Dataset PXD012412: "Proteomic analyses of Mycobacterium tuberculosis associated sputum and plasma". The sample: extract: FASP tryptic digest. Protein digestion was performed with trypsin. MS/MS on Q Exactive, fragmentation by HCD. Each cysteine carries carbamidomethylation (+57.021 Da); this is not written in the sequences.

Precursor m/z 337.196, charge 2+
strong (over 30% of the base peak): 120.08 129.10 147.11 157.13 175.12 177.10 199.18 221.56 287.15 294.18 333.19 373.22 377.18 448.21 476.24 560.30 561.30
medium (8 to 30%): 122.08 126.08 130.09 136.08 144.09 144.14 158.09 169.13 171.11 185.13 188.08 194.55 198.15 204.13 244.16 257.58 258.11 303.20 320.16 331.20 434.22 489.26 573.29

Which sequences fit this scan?
  LAADVGK - 99%

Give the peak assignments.
y1-H2O (129.10); y1-NH3 (130.09); y1 (147.11); a2 (157.13); b2 (185.13); y2 (204.13); y3 (303.20); y5 (489.26); y6 (560.30)

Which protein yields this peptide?
ADP/ATP translocase 1 (SLC25A4, P12235, Homo sapiens), residues 141 to 147 (shared; other genes: 2).

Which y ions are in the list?
y1, y2, y3, y5 and y6.